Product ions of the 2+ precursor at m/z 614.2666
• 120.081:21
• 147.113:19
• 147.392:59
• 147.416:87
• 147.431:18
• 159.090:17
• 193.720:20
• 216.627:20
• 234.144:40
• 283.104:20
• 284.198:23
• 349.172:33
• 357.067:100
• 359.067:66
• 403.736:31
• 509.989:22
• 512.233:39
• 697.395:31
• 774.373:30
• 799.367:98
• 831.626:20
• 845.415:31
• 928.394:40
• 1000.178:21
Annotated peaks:
147.113: y1 +K
234.144: y2 +S
349.172: y3 +D
512.233: y4 +Y
799.367: y6 +WT
928.394: y7 +E
283.104: b3-NH3
159.090: imm. W
Matches:
1. GNQEWTYDSK - secure, 99%
Mods: none | Theoretical neutral mass: 1226.5204 Da | Precursor mass error: -1.4 ppm | Matched intensity: 34% | Residues whose order the peaks leave open: G1-Q3, W5-T6

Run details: Species in the dataset: Spodoptera frugiperda and Trichoplusia ni. Sample conditions: strain: High Five; material: cells; extract: tryptic peptides, high pH reversed-phase prefractionated; method: MaxQuant Andromeda peak list, HCD FTMS. The enzyme used for digestion was trypsin. Charge deconvolution was applied to those fragments whose charge was readable.